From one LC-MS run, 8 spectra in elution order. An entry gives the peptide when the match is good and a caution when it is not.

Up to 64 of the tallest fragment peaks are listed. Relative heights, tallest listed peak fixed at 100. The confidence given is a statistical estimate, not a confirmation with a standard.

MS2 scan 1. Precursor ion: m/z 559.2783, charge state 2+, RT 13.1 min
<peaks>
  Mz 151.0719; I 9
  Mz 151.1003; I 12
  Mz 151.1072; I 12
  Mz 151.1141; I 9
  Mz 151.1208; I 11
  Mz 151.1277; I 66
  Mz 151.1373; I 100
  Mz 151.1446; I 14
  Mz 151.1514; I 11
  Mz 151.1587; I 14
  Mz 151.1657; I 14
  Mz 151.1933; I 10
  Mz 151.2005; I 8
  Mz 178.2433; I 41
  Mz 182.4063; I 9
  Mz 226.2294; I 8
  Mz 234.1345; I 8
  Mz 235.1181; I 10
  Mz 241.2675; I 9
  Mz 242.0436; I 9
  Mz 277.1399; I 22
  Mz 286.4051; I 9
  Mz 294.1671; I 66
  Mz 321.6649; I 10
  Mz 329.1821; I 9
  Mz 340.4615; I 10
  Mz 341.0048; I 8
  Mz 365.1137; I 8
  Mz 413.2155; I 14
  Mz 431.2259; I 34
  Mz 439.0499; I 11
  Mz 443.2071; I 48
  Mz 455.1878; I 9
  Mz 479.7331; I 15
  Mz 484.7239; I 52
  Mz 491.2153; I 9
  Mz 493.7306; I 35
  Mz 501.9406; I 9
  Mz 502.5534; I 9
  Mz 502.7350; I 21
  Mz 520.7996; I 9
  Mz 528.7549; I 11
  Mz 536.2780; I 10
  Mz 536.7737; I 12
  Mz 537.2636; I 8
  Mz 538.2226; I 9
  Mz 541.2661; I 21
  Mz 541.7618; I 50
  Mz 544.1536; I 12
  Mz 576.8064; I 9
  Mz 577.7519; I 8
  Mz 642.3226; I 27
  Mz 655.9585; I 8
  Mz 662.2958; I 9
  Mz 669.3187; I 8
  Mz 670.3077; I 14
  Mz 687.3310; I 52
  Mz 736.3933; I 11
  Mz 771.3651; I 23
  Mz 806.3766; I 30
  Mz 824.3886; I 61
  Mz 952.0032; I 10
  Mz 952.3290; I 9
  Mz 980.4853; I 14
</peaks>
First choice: HRHPNENTL
Probability correct: 99%
Precursor mass error: -0.4 ppm | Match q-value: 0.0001
Fragment assignments:
mz,ion
235.12,int(HP)
277.14,b2-NH3+
294.17,b2+
321.66,b5++
329.18,y3-H2O+
413.22,b3-H2O+
431.23,b3+
443.21,b7++
455.19,int(PNEN)
484.72,b8-H2O++
493.73,b8++
642.32,b5+
669.32,y6-H2O+
670.31,y6-NH3+
687.33,y6+
771.37,b6+
806.38,y7-H2O+
824.39,y7+
980.49,y8+

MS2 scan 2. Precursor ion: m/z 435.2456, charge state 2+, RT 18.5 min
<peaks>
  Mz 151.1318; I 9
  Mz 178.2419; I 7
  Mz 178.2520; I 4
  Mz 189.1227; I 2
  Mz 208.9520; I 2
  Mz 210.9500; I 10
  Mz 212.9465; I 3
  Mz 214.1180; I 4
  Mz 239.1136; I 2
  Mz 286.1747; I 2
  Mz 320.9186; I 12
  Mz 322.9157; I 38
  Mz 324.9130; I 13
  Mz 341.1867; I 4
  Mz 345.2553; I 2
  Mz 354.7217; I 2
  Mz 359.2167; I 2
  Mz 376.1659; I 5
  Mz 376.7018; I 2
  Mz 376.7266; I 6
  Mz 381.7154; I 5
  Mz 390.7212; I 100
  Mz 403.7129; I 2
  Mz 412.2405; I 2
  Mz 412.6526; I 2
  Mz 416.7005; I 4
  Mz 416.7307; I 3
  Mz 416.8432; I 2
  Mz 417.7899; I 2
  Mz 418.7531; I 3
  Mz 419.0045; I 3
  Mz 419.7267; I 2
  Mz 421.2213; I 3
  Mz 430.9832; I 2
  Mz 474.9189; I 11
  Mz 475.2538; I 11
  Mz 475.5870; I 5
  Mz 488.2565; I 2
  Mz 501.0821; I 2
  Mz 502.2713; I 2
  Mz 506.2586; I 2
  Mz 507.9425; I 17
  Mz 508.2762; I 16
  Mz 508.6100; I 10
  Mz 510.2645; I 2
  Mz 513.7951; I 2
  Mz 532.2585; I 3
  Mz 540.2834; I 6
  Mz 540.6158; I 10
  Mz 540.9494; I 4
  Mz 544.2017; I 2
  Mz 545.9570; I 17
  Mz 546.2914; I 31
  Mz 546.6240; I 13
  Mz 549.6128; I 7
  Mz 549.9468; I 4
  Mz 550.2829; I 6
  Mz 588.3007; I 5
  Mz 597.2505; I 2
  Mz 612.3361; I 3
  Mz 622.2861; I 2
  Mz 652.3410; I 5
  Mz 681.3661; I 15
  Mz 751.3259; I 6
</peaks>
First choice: TRPAASPAV
Probability correct: 75%
Other possibilities: TRYLFLG (10%); something else (15%)
Fragment assignments under the best match:
mz,ion
189.12,y2+
286.17,y3+
341.19,b7++
376.70,b8++
612.34,y7+
681.37,b7+

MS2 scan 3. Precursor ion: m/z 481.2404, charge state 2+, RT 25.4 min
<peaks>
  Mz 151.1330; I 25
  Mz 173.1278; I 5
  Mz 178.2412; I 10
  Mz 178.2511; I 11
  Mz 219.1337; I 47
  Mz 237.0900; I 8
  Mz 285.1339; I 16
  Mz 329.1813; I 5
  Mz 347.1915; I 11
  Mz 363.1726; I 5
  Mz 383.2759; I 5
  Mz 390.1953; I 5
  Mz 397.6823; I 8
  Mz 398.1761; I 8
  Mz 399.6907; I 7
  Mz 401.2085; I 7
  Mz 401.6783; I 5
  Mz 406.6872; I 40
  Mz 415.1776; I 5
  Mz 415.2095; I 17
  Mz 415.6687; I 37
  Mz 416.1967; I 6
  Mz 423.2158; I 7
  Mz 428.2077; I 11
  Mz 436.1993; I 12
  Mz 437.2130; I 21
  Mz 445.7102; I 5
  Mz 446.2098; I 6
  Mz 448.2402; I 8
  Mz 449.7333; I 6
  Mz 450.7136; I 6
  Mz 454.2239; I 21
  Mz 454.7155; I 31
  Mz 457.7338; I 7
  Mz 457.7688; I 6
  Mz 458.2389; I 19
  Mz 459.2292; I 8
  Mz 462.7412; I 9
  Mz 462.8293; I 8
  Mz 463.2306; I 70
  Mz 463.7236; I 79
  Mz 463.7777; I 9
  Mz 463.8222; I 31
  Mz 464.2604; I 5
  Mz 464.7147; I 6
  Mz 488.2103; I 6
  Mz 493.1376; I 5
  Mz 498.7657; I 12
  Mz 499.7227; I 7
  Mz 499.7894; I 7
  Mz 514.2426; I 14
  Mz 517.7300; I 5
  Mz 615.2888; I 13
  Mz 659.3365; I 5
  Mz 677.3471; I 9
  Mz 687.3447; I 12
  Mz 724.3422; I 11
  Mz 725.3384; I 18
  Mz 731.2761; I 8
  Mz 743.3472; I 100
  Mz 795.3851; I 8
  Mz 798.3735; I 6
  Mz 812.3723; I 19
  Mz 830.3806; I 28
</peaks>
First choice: FHTQTQSL
Probability correct: 99%
Precursor mass error: -0.3 ppm | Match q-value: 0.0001
Fragment assignments:
mz,ion
219.13,y2+
285.13,b2+
329.18,y3-H2O+
347.19,y3+
363.17,b6-H2O++
406.69,b7-H2O++
448.24,y4+
514.24,b4+
615.29,b5+
659.34,y6-H2O+
677.35,y6+
725.34,b6-H2O+
743.35,b6+
812.37,b7-H2O+
830.38,b7+

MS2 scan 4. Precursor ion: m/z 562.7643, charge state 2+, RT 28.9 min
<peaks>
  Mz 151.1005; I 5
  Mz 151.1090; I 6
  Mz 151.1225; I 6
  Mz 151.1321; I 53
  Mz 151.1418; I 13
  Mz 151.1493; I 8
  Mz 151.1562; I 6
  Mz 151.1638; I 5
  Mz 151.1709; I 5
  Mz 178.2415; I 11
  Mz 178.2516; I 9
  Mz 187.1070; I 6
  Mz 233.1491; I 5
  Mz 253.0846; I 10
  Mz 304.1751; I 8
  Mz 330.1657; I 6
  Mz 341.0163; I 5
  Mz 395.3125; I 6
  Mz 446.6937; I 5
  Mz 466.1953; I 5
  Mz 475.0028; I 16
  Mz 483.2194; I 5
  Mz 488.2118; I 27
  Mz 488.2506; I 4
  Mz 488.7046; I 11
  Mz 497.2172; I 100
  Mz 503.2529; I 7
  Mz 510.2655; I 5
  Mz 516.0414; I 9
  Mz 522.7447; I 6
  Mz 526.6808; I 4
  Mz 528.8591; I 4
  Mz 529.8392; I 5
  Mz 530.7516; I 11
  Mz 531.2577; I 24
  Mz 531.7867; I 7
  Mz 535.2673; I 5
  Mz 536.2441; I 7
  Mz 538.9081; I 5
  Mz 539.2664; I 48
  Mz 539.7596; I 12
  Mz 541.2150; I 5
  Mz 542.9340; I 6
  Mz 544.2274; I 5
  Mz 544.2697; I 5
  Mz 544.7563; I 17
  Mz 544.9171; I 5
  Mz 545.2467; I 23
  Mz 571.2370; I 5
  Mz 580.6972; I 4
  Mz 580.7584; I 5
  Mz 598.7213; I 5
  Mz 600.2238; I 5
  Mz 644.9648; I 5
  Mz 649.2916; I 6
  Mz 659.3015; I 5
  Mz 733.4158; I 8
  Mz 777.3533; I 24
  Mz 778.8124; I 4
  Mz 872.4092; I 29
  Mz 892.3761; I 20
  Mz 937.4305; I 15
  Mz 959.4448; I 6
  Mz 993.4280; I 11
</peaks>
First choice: FREESQDTL
Probability correct: 98%
Precursor mass error: -0.5 ppm | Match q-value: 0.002
Fragment assignments:
mz,ion
233.15,y2+
304.18,b2+
330.17,y3-H2O+
446.69,b7++
488.21,b8-H2O++
488.70,b8-NH3++
497.22,b8++
649.29,b5+
777.35,b6+
892.38,b7+
959.44,y8-H2O+
993.43,b8+

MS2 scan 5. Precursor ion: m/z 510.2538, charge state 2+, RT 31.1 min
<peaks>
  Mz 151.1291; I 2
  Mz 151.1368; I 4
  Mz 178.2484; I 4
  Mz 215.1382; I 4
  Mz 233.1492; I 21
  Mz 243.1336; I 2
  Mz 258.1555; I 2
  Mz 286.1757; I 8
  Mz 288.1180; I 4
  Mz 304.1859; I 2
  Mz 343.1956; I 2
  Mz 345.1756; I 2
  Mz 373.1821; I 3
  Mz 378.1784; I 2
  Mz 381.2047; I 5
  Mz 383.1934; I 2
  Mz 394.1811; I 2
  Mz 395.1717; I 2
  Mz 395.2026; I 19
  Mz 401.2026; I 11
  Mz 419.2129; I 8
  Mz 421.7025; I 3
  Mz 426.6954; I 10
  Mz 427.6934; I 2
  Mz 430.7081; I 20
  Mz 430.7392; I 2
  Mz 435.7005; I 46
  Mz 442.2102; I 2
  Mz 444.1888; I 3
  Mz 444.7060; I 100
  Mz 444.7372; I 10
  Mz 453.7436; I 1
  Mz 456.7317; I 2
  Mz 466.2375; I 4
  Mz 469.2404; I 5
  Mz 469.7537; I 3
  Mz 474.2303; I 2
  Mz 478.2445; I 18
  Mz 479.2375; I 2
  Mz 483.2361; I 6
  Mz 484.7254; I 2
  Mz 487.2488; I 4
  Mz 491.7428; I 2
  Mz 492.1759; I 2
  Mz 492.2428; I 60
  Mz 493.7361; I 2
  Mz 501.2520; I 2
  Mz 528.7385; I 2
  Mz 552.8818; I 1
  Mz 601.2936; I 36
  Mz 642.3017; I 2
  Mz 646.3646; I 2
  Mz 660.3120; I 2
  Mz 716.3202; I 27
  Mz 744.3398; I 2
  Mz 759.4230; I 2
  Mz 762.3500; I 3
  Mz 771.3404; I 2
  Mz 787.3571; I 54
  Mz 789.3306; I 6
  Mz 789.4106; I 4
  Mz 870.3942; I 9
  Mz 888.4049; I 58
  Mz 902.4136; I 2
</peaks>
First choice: TRDEVDATL
Probability correct: 99%
Precursor mass error: -0.1 ppm | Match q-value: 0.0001
Fragment assignments:
mz,ion
215.14,y2-H2O+
233.15,y2+
258.16,b2+
286.18,y3-H2O+
288.12,int(DAT)
304.19,y3+
373.18,b3+
394.18,b7++
401.20,y4-H2O+
419.21,y4+
435.70,b8-H2O++
444.71,b8++
501.25,prec-H2O++
601.29,b5+
716.32,b6+
744.34,y7-H2O+
762.35,y7+
787.36,b7+
870.39,b8-H2O+
888.40,b8+

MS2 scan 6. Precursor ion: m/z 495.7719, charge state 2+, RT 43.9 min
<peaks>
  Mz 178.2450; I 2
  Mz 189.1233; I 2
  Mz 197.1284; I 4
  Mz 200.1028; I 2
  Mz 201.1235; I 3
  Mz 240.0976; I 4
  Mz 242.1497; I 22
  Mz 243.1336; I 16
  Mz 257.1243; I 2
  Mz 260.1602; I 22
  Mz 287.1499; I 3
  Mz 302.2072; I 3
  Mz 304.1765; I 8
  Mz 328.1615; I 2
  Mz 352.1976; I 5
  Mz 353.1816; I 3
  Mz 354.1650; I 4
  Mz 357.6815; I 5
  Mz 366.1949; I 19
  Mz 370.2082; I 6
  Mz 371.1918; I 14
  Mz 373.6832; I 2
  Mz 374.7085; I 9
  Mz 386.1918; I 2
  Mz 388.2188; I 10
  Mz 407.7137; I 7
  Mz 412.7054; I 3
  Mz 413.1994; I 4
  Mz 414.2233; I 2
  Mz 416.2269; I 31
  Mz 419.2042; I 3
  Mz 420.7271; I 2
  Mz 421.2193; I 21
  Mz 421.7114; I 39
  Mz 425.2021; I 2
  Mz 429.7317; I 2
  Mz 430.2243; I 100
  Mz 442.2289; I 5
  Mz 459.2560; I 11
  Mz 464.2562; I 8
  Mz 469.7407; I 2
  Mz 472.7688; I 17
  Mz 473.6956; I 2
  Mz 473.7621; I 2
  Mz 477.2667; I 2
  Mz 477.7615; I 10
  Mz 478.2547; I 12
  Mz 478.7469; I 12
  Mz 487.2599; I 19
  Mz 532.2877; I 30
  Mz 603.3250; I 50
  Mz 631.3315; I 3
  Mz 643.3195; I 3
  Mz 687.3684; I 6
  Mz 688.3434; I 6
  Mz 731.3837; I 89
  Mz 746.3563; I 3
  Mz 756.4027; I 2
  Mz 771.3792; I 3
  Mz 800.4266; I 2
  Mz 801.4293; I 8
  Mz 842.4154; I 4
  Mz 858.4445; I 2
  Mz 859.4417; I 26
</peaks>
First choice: FRDIAQQL
Probability correct: 99%
Precursor mass error: -0.2 ppm | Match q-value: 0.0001
Fragment assignments:
mz,ion
200.10,int(AQ)
242.15,y2-H2O+
243.13,y2-NH3+
257.12,int(QQ)
260.16,y2+
287.15,b2-NH3+
304.18,b2+
328.16,int(AQQ)
357.68,b6-NH3++
366.19,b6++
370.21,y3-H2O+
371.19,y3-NH3+
388.22,y3+
419.20,b3+
421.22,b7-H2O++
421.71,b7-NH3++
430.22,b7++
442.23,y4-NH3+
459.26,y4+
487.26,prec-NH3++
532.29,b4+
603.33,b5+
687.37,y6+
731.38,b6+
842.42,b7-NH3+
859.44,b7+

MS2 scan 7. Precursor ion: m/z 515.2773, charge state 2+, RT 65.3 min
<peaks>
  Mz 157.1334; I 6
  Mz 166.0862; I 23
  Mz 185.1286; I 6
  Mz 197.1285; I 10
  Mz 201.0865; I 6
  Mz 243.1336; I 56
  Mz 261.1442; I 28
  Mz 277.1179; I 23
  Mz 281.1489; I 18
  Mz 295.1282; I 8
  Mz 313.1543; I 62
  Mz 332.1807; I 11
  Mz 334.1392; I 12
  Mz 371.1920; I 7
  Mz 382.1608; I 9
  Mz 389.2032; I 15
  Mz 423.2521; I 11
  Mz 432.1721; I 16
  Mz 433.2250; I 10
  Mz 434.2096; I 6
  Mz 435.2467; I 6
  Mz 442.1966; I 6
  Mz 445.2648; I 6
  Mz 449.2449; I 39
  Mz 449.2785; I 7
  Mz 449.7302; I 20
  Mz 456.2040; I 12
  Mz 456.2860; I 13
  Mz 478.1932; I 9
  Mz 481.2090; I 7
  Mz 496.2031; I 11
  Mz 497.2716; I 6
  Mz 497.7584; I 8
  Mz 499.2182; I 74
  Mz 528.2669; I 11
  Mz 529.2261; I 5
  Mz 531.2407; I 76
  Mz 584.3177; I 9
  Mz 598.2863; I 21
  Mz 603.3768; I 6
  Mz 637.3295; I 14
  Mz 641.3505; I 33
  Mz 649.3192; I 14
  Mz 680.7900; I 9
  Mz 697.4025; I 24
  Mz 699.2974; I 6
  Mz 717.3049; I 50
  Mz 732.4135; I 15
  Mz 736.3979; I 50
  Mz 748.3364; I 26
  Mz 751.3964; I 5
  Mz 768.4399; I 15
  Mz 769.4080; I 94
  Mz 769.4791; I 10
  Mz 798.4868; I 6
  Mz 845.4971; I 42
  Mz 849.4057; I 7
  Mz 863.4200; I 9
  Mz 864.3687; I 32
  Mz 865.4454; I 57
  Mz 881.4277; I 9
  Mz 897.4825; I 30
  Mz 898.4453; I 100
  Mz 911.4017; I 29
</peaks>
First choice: LPTDTLQEL
Probability correct: 75%
Other possibilities: EVLGEIQEI (15%); IILEDGQEL (10%)
Fragment assignments under the best match:
mz,ion
243.13,y2-H2O+
261.14,y2+
371.19,y3-H2O+
389.20,y3+
528.27,b5+
641.35,b6+
751.40,b7-H2O+
769.41,b7+
881.43,b8-NH3+
898.45,b8+

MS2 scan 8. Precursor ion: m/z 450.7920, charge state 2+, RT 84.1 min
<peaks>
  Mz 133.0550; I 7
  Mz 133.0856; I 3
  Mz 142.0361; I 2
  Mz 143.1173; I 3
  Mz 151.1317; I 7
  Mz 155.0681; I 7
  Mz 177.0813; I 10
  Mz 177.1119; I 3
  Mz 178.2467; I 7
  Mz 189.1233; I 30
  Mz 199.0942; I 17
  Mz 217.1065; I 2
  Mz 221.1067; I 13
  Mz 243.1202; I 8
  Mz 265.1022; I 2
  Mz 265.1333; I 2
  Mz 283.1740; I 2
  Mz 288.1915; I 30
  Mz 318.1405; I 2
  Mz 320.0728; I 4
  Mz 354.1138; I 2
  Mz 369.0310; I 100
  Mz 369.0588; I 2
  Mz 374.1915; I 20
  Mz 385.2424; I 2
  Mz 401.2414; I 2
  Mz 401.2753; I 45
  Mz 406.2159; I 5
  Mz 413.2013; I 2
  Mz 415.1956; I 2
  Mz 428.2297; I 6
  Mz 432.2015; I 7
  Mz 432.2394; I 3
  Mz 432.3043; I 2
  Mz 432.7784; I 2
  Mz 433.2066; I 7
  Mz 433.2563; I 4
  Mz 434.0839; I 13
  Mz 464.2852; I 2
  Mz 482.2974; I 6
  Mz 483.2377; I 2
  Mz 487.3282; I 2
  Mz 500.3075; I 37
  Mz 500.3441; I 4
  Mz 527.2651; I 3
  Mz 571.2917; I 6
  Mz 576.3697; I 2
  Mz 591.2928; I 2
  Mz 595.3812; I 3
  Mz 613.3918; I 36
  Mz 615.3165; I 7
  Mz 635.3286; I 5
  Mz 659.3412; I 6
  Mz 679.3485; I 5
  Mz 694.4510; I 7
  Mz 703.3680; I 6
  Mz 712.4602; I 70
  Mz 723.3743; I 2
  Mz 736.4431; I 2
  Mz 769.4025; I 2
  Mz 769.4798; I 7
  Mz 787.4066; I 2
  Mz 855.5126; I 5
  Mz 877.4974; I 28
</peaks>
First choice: LLSSVLVGL
Probability correct: 99%
Precursor mass error: +0.3 ppm | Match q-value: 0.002
Fragment assignments:
mz,ion
189.12,y2+
288.19,y3+
401.24,b4+
401.28,y4+
482.30,b5-H2O+
500.31,b5+
500.34,y5+
595.38,b6-H2O+
613.39,b6+
694.45,b7-H2O+
712.46,b7+
769.48,b8+

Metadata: The sample was taken from Homo sapiens. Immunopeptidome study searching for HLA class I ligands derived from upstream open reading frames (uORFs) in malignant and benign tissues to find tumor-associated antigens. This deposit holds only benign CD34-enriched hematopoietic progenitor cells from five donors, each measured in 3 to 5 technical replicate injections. HLA class I immunoaffinity purification with pan-HLA antibody W6/32 from CD34-enriched progenitor cells; peptides separated on 25 cm PepMap nano-LC column, 90 min gradient, Orbitrap Fusion Lumos, data-dependent top-speed CID, m/z 400–650. Sample conditions: material: CD34-enriched hematopoietic progenitor cells from mobilized blood; clinical group: benign (no hematological malignancy); extract: HLA class I peptides (W6/32 immunoaffinity); method: nano-LC-MS/MS, Orbitrap Fusion Lumos, CID, positive. No protease was used to prepare these peptides. Acquired with CID fragmentation.